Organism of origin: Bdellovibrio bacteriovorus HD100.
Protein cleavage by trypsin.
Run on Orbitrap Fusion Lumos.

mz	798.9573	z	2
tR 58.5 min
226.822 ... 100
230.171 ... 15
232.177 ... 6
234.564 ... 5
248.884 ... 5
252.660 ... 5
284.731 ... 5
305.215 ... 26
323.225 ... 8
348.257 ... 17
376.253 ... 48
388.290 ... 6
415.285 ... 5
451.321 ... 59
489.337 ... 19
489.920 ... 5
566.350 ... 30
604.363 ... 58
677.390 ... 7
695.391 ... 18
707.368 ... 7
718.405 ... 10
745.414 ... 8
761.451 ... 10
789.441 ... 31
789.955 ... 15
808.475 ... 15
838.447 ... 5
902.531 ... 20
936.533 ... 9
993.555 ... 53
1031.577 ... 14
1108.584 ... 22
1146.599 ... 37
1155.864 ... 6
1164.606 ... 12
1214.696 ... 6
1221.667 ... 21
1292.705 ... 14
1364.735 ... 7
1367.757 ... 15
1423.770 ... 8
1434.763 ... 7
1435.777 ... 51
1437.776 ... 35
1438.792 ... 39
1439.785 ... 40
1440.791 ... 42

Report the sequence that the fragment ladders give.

The precursor has m/z 798.9573 and charge 2+, which gives a neutral mass of 1595.900 Da.

From the C-terminus, the y series, with water plus one proton (19.018) as its origin:
y1 451.321: +432.303 = K(+304.21)
y2 566.350: +115.029 = D
y3 695.391: +129.041 = E
y4 808.475: +113.084 = L/I
y? 936.533: +128.058 = a gap that may be Q, or A + G (this step gives no order)
y? 993.555: +57.022 = G
y? 1108.584: +115.029 = D
y? 1221.667: +113.083 = L/I
What is left from the last y ion to MH+: 375.24 = A with the terminal +304.21

b fragments, read from the N-terminus, starting with one proton (1.007):
b1 376.253: +375.246 = A with the terminal +304.21
b2 489.337: +113.084 = L/I
b3 604.363: +115.026 = D
b? 718.405: +114.042 = maybe N, or G + G
b? 789.441: +71.036 = A
b? 902.531: +113.090 = L/I
b? 1031.577: +129.046 = E
b? 1146.599: +115.022 = D
Remaining mass between the last b ion and MH+ - H2O: 432.30 = K(+304.21)

Given the precursor mass, the b ion at 718.405 and the y ion at 936.533 break bonds that are 57.02 apart: G

We match the spectrum to [TMTpro]-ALDGGALEDK[TMTpro], calculated mass 1595.902 Da. Caveat: nothing in these steps tells L from I.

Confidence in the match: confident
Peak identities: 451.321 [y1 +K[TMTpro]] | 566.350 [y2 +D] | 695.391 [y3 +E] | 808.475 [y4 +L] | 936.533 [y6 +GA] | 993.555 [y7 +G] | 1108.584 [y8 +D] | 1221.667 [y9 +L] | 376.253 [b1 +[TMTpro]-A] | 489.337 [b2 +L] | 604.363 [b3 +D] | 718.405 [b5 +GG] | 789.441 [b6 +A] | 902.531 [b7 +L] | 1031.577 [b8 +E] | 1146.599 [b9 +D] | 348.257 [a1] | 761.451 [a6] | 789.955 [parent-H2O^2] | 305.215 [intact tag]